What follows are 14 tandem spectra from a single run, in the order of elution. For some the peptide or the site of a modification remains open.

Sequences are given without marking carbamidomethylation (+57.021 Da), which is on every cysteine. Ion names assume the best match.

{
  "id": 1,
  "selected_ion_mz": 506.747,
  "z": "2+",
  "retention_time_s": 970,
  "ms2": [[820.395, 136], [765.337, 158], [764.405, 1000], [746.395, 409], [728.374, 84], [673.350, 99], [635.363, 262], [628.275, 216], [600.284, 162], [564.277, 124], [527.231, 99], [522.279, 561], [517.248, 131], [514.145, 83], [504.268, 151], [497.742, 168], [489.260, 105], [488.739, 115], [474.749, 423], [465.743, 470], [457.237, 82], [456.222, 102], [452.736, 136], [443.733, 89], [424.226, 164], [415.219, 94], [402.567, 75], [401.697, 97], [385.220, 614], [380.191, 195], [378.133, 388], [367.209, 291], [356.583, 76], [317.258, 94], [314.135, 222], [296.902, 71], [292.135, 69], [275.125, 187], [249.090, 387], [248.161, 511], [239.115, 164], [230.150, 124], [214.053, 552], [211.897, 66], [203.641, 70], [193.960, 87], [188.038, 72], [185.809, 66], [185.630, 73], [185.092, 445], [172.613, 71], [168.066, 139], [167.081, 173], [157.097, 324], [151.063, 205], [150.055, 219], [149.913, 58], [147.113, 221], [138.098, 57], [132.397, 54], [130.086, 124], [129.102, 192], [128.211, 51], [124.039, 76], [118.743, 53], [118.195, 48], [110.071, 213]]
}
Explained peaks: 147.113 -> y1 | 248.161 -> y2 | 385.220 -> y3 | 522.279 -> y4 | 635.363 -> y5 | 764.405 -> y6 | 456.222 -> y7^2 | 249.090 -> b2 | 378.133 -> b3 | 628.275 -> b5 | 765.337 -> b6 | 129.102 -> y1-H2O | 130.086 -> y1-NH3 | 230.150 -> y2-H2O | 367.209 -> y3-H2O | 504.268 -> y4-H2O | 746.395 -> y6-H2O | 424.226 -> y7-CH4SO^2 | 185.092 -> b2-CH4SO | 314.135 -> b3-CH4SO | 564.277 -> b5-CH4SO | 600.284 -> a5 | 474.749 -> parent-CH4SO^2 | 497.742 -> parent-H2O^2 | 239.115 -> int. HT | 275.125 -> int. HH | 380.191 -> int. EIH | 489.260 -> int. IHHT | 517.248 -> int. EIHH | 527.231 -> int. M[+15.9949]EIH | 110.071 -> imm(H)
Putative peptide: TM[+15.9949]EIHHTK
Chance of being right: 99%
Could also be: none in contention
Mods: oxidation on M2; Monoisotopic mass: 1011.4808 Da; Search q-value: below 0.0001; Protein's organism: Flavobacterium johnsoniae

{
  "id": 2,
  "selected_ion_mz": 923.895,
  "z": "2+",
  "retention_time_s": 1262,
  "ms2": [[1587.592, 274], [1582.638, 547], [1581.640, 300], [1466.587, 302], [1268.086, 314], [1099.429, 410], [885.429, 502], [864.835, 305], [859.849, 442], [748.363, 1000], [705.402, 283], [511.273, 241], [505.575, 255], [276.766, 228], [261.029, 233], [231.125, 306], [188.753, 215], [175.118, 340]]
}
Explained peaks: 175.118 -> y1 | 748.363 -> y6 | 885.429 -> y7 | 1466.587 -> y11 | 1581.640 -> y12 | 859.849 -> y13^2 | 1099.429 -> b8 | 1582.638 -> y12 isotope
Putative peptide: KHDEECYHPAFEER
Chance of being right: 90%
Could also be: none in contention
Mods: only the fixed ones; Monoisotopic mass: 1845.7740 Da; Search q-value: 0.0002; Protein's organism: Flavobacterium johnsoniae

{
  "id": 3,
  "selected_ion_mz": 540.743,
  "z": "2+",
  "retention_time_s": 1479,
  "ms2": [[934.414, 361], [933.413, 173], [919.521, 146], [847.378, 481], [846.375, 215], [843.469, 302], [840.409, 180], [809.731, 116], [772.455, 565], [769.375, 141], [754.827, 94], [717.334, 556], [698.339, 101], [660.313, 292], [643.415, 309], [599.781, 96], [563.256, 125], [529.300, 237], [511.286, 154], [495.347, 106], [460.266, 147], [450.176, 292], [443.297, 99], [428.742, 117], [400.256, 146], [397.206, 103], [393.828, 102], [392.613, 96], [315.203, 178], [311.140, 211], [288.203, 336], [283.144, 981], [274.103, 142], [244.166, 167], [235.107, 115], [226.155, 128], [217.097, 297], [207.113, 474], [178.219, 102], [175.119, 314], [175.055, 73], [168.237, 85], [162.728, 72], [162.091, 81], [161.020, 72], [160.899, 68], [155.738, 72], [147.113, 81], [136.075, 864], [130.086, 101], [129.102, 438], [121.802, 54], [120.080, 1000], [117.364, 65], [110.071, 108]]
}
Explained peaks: 175.119 -> y1 | 450.176 -> y3 | 563.256 -> y4 | 660.313 -> y5 | 717.334 -> y6 | 846.375 -> y7 | 933.413 -> y8 | 235.107 -> b2 | 217.097 -> b2-H2O | 207.113 -> a2 | 274.103 -> int. SEG | 120.080 -> imm(F)
Putative peptide: FSEGPICDR
Chance of being right: 99%
Could also be: none in contention
Mods: only the fixed ones; Monoisotopic mass: 1079.4706 Da; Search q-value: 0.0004; Protein's organism: Flavobacterium johnsoniae
Likely also present: AGLAATAESYK (2+), giving 147.113 -> y1 | 397.206 -> y3 | 698.339 -> y6 | 769.375 -> y7 | 840.409 -> y8

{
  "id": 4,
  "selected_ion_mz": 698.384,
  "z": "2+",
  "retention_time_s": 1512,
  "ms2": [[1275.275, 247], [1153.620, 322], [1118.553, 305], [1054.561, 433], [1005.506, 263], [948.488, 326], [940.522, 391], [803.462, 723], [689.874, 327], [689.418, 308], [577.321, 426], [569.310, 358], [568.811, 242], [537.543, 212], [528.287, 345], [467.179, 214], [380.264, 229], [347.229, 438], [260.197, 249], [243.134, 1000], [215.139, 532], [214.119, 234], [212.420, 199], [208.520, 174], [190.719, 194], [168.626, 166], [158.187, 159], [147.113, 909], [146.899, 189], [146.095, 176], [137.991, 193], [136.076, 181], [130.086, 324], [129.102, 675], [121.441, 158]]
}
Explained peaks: 147.113 -> y1 | 260.197 -> y2 | 347.229 -> y3 | 689.418 -> y7 | 803.462 -> y8 | 940.522 -> y9 | 1054.561 -> y10 | 577.321 -> y11^2 | 243.134 -> b2 | 948.488 -> b9 | 129.102 -> y1-H2O | 130.086 -> y1-NH3 | 568.811 -> y11-NH3^2 | 1118.553 -> b11-H2O | 215.139 -> a2 | 689.874 -> parent-NH3^2 | 214.119 -> int. VN
Putative peptide: LEVNHNGALTSLK
Chance of being right: 99%
Could also be: none in contention
Mods: none; Monoisotopic mass: 1394.7518 Da; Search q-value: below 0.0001; Protein's organism: Flavobacterium johnsoniae

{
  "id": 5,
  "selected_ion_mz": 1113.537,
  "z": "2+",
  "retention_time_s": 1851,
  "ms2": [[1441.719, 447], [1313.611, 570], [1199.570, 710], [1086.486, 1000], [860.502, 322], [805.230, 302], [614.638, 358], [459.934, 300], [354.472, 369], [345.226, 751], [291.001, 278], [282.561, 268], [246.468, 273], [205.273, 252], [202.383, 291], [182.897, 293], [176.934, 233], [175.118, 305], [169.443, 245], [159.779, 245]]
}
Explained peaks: 175.118 -> y1 | 345.226 -> y3 | 1086.486 -> y9 | 1199.570 -> y10 | 1313.611 -> y11 | 1441.719 -> y12
Putative peptide: ILAEENDKNLGYYENDGLR
Chance of being right: 90%
Could also be: none in contention
Mods: none; Monoisotopic mass: 2225.0600 Da; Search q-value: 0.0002; Protein's organism: Flavobacterium johnsoniae

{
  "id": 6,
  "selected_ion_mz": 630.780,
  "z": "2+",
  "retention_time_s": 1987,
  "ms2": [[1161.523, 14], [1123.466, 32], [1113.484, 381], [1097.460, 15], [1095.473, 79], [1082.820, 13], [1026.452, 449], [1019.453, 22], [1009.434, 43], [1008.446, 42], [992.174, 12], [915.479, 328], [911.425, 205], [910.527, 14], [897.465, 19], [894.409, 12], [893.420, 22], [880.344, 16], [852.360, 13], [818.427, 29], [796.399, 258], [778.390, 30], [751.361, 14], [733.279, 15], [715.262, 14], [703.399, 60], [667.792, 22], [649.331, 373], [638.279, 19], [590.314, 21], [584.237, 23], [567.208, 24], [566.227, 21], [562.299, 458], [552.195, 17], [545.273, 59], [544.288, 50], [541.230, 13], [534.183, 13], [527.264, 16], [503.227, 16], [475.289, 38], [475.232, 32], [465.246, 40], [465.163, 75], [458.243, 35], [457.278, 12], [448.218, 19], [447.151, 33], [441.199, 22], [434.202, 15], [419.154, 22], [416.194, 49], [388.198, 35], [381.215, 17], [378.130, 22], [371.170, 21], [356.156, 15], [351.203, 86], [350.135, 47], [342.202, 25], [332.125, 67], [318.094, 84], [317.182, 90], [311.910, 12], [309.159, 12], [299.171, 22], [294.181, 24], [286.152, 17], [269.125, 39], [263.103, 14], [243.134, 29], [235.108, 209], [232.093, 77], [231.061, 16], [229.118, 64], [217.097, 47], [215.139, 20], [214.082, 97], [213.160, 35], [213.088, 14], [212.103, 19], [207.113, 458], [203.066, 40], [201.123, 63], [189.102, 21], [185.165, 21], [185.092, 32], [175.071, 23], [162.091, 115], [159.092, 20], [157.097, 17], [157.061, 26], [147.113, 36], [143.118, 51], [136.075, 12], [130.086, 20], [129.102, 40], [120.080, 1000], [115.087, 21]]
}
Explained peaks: 147.113 -> y1 | 294.181 -> y2 | 351.203 -> y3 | 465.246 -> y4 | 562.299 -> y5 | 649.331 -> y6 | 796.399 -> y7 | 911.425 -> y8 | 1026.452 -> y9 | 1113.484 -> y10 | 235.108 -> b2 | 350.135 -> b3 | 465.163 -> b4 | 129.102 -> y1-H2O | 130.086 -> y1-NH3 | 448.218 -> y4-NH3 | 545.273 -> y5-NH3 | 778.390 -> y7-H2O | 893.420 -> y8-H2O | 1008.446 -> y9-H2O | 1009.434 -> y9-NH3 | 1095.473 -> y10-H2O | 217.097 -> b2-H2O | 332.125 -> b3-H2O | 447.151 -> b4-H2O | 207.113 -> a2 | 157.097 -> int. SP-CO | 175.071 -> int. SD-CO | 185.092 -> int. SP | 203.066 -> int. SD | 212.103 -> int. PN | 231.061 -> int. DD | 263.103 -> int. DF | 269.125 -> int. PNG | 318.094 -> int. SDD | 356.156 -> int. SPNG | 378.130 -> int. DDF | 416.194 -> int. PNGF | 120.080 -> imm(F)
Putative peptide: FSDDFSPNGFK
Chance of being right: 99%
Could also be: none in contention
Mods: none; Monoisotopic mass: 1259.5459 Da; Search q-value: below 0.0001; Protein's organism: Flavobacterium johnsoniae

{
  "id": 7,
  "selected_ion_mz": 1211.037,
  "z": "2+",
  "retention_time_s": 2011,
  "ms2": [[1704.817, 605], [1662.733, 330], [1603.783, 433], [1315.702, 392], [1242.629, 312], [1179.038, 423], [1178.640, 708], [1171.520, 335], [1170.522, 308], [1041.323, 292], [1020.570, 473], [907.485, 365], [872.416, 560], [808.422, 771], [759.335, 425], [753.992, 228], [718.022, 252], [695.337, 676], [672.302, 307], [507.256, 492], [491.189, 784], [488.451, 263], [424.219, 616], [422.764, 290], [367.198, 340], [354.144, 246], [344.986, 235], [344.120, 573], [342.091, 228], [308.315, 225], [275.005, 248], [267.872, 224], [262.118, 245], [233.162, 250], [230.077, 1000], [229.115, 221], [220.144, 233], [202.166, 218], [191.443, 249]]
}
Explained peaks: 367.198 -> y3 | 424.219 -> y4 | 672.302 -> y6 | 759.335 -> y7 | 872.416 -> y8 | 1242.629 -> y12 | 230.077 -> b2 | 344.120 -> b3 | 491.189 -> b4 | 1662.733 -> b15 | 507.256 -> y5-CH4SO | 695.337 -> y7-CH4SO | 808.422 -> y8-CH4SO | 907.485 -> y9-CH4SO | 1020.570 -> y10-CH4SO | 1178.640 -> y12-CH4SO | 1315.702 -> y13-CH4SO | 1179.038 -> parent-CH4SO^2
Putative peptide: NDNFYTGDDHGTLVLSTM[+15.9949]GGYK
Chance of being right: 90%
Could also be: none in contention
Mods: oxidation on M18; Monoisotopic mass: 2420.0591 Da; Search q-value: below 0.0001; Protein's organism: Flavobacterium johnsoniae

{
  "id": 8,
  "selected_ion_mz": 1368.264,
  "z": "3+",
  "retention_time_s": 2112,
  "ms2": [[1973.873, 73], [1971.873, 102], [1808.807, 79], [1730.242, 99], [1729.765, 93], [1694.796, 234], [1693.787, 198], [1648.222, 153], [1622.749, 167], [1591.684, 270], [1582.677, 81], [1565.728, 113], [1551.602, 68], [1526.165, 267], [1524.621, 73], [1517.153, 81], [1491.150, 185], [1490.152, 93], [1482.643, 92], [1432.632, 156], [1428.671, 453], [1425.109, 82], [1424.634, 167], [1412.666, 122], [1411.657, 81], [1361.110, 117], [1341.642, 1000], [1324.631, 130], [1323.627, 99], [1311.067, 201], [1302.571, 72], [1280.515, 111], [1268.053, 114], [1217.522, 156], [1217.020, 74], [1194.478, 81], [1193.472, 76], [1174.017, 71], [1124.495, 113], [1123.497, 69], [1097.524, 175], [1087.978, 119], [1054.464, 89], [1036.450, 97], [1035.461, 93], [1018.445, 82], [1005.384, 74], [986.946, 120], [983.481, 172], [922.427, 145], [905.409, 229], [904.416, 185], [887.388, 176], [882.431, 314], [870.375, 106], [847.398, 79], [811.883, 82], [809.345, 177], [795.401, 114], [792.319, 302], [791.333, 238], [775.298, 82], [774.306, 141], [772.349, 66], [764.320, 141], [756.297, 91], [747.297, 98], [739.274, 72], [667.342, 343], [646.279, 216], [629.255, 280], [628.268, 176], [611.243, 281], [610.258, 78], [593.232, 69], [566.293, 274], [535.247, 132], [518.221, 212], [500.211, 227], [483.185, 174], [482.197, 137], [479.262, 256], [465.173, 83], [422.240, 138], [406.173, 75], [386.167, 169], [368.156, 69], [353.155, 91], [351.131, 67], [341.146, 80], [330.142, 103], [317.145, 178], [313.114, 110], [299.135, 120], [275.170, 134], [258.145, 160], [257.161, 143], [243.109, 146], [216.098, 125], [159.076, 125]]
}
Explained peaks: 275.170 -> y2 | 422.240 -> y3 | 479.262 -> y4 | 566.293 -> y5 | 667.342 -> y6 | 795.401 -> y7 | 882.431 -> y8 | 983.481 -> y9 | 1097.524 -> y10 | 1341.642 -> y12 | 1428.671 -> y13 | 1565.728 -> y14 | 1622.749 -> y15 | 811.883 -> y15^2 | 1693.787 -> y16 | 847.398 -> y16^2 | 1808.807 -> y17 | 1971.873 -> y18 | 1217.020 -> y23^2 | 1311.067 -> y25^2 | 1432.632 -> y28^2 | 1490.152 -> y29^2 | 159.076 -> b2 | 216.098 -> b3 | 317.145 -> b4 | 518.221 -> b6 | 646.279 -> b7 | 809.345 -> b8 | 922.427 -> b9 | 1124.495 -> b11 | 1482.643 -> b15 | 257.161 -> y2-H2O | 258.145 -> y2-NH3 | 1323.627 -> y12-H2O | 1324.631 -> y12-NH3 | 1411.657 -> y13-NH3 | 1302.571 -> y25-NH3^2 | 1517.153 -> y30-NH3^2 | 1582.677 -> y31-NH3^2 | 299.135 -> b4-H2O | 386.167 -> b5-H2O | 500.211 -> b6-H2O | 628.268 -> b7-H2O | 629.255 -> b7-NH3 | 791.333 -> b8-H2O | 792.319 -> b8-NH3 | 904.416 -> b9-H2O | 905.409 -> b9-NH3 | 1035.461 -> b10-H2O | 1036.450 -> b10-NH3 | 243.109 -> int. NQ | 330.142 -> int. SNQ | 353.155 -> int. AGHS | 406.173 -> int. NQY | 1217.522 -> y23^2 isotope | 1412.666 -> y13-NH3 isotope | 1694.796 -> y16 isotope
Putative peptide: TGGTSNQYLMADGSVSTSTASDYDAGHSPFNTSQTSGFQK
Chance of being right: 99%
Could also be: none in contention
Mods: none; Monoisotopic mass: 4101.7770 Da; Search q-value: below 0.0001; Protein's organism: Flavobacterium johnsoniae

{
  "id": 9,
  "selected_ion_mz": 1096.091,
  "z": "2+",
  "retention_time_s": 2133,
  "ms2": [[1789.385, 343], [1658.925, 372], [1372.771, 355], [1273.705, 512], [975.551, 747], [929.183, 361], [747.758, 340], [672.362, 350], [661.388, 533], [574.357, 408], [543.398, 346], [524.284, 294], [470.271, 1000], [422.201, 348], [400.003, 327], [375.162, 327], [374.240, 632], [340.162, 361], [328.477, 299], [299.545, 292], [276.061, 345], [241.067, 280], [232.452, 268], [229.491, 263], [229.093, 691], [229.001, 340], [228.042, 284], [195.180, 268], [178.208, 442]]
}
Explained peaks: 374.240 -> y3 | 574.357 -> y5 | 661.388 -> y6 | 975.551 -> y9 | 1273.705 -> y12 | 1372.771 -> y13 | 229.093 -> b2 | 470.271 -> b4 | 672.362 -> b6 | 340.162 -> b3-NH3
Putative peptide: NNKLTTM[+15.9949]VANINSLSSLNIK
Chance of being right: 90%
Could also be: none in contention
Mods: oxidation on M7; Monoisotopic mass: 2190.1678 Da; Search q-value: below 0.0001; Protein's organism: Flavobacterium johnsoniae

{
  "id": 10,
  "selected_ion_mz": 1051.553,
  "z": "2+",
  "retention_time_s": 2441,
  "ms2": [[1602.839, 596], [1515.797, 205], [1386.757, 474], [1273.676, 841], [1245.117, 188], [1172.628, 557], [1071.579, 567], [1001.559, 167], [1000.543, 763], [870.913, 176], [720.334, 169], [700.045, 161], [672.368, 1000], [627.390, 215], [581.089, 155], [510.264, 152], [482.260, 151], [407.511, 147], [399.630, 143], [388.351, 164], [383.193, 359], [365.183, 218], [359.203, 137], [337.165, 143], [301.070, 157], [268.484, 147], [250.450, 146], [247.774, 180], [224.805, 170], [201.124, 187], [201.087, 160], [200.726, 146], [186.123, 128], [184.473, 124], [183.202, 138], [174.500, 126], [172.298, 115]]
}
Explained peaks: 672.368 -> y6 | 1000.543 -> y9 | 1071.579 -> y10 | 1172.628 -> y11 | 1273.676 -> y12 | 1386.757 -> y13 | 1515.797 -> y14 | 1602.839 -> y15 | 201.087 -> b2 | 383.193 -> b4-H2O | 482.260 -> b5-H2O | 201.124 -> int. VT
Putative peptide: EAVTVSELTTASQLPASLER
Chance of being right: 90%
Could also be: none in contention
Mods: none; Monoisotopic mass: 2101.0903 Da; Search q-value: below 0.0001; Protein's organism: Flavobacterium johnsoniae

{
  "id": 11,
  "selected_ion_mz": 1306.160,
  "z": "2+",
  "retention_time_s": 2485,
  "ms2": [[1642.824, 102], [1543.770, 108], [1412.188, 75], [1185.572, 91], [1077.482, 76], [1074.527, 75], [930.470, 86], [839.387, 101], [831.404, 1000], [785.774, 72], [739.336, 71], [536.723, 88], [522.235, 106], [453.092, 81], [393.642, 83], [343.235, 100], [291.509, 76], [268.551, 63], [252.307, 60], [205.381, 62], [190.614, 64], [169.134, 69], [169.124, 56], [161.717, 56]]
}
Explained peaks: 831.404 -> y7 | 930.470 -> y8 | 1074.527 -> y10 | 1642.824 -> y15 | 739.336 -> b8-H2O | 839.387 -> b9-NH3 | 522.235 -> int. PGGYF
Putative peptide: INTDGANAVIVLNNQSGVPGGYFYK
Chance of being right: 60%
Could also be: something unlisted (40%)

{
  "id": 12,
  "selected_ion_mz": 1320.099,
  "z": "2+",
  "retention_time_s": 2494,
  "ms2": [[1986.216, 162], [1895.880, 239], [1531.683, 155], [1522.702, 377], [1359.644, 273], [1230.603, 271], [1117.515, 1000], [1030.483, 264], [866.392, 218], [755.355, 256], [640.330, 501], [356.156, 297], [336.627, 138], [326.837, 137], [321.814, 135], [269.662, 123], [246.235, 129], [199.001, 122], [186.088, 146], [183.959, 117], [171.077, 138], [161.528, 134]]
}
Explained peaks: 640.330 -> y6 | 755.355 -> y7 | 1030.483 -> y9 | 1117.515 -> y10 | 1230.603 -> y11 | 1359.644 -> y12 | 186.088 -> b2 | 866.392 -> y8-NH3 | 356.156 -> b4-H2O
Putative peptide: ANTSWNADSGLYEISFQDSGSYVK
Chance of being right: 90%
Could also be: none in contention
Mods: none; Monoisotopic mass: 2638.1823 Da; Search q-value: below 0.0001

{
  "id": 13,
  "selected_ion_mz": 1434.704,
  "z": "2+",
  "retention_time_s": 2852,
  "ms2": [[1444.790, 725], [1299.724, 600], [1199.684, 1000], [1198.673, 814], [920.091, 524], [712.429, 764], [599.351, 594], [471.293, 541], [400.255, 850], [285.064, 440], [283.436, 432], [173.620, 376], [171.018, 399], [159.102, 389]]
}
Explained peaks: 400.255 -> y4 | 471.293 -> y5 | 599.351 -> y6 | 712.429 -> y7 | 1198.673 -> y11 | 1299.724 -> y12 | 1199.684 -> y11 isotope
Putative peptide: GLETYEDQFNLDGSTPEFILQAGPVK
Chance of being right: 60%
Could also be: something unlisted (40%)

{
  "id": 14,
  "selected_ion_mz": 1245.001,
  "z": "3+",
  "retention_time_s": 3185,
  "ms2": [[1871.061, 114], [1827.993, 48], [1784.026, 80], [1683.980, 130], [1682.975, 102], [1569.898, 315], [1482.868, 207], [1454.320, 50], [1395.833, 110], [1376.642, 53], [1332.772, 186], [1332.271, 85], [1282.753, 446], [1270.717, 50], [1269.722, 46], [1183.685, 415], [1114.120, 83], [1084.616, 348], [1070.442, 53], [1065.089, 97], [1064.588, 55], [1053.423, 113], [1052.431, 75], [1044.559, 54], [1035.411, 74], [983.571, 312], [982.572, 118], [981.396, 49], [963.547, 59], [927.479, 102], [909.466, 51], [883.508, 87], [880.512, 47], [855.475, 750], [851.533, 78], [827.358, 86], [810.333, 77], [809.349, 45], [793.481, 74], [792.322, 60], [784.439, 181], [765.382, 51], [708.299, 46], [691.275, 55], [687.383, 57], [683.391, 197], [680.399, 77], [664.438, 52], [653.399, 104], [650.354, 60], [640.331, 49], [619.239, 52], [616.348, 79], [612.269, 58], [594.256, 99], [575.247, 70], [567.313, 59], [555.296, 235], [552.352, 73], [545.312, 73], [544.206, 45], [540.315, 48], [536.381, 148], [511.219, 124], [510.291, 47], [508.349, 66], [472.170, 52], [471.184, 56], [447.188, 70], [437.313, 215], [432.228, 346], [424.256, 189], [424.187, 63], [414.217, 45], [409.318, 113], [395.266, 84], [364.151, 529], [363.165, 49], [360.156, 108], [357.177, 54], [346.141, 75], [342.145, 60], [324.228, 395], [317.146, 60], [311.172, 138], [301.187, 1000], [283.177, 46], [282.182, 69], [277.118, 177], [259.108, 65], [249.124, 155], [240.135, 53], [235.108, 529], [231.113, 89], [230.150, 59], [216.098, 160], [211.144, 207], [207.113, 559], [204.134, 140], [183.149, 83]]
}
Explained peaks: 204.134 -> y2 | 301.187 -> y3 | 432.228 -> y4 | 545.312 -> y5 | 616.348 -> y6 | 687.383 -> y7 | 855.475 -> y9 | 983.571 -> y10 | 1084.616 -> y11 | 1183.685 -> y12 | 1282.753 -> y13 | 1395.833 -> y14 | 1482.868 -> y15 | 1569.898 -> y16 | 1682.975 -> y17 | 1784.026 -> y18 | 1871.061 -> y19 | 1064.588 -> y22^2 | 1114.120 -> y23^2 | 1332.271 -> y27^2 | 235.108 -> b2 | 364.151 -> b3 | 511.219 -> b4 | 612.269 -> b5 | 827.358 -> b7 | 1070.442 -> b10 | 283.177 -> y3-H2O | 414.217 -> y4-H2O | 883.508 -> y18-H2O^2 | 346.141 -> b3-H2O | 594.256 -> b5-H2O | 708.299 -> b6-H2O | 809.349 -> b7-H2O | 810.333 -> b7-NH3 | 981.396 -> b9-H2O | 1052.431 -> b10-H2O | 1053.423 -> b10-NH3 | 1376.642 -> b13-NH3 | 207.113 -> a2 | 183.149 -> int. PL-CO | 211.144 -> int. PL | 216.098 -> int. TN | 230.150 -> int. TK | 231.113 -> int. FT-H2O | 240.135 -> int. PAA | 249.124 -> int. FT | 259.108 -> int. FE-H2O | 277.118 -> int. FE | 282.182 -> int. APL | 311.172 -> int. PAAA | 317.146 -> int. TNT | 324.228 -> int. PLL | 357.177 -> int. VGAE | 363.165 -> int. FTN | 395.266 -> int. APLL | 424.187 -> int. FEF | 424.256 -> int. PAAAI | 437.313 -> int. PLLI | 536.381 -> int. PLLIV | 555.296 -> int. PAAAIM | 1065.089 -> y22^2 isotope | 1332.772 -> y27^2 isotope | 1683.980 -> y17 isotope
Putative peptide: SFEFTNTGDAPLLIVGAESTLSSIVVTKPAAAIMPGK
Chance of being right: 99%
Could also be: none in contention
Mods: none; Monoisotopic mass: 3731.9696 Da; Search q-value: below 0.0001; Protein's organism: Flavobacterium johnsoniae

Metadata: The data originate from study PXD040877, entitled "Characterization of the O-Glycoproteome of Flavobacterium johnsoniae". organism=Flavobacterium johnsoniae UW101. Digestion was done with trypsin. Which instrument? Orbitrap Fusion Lumos.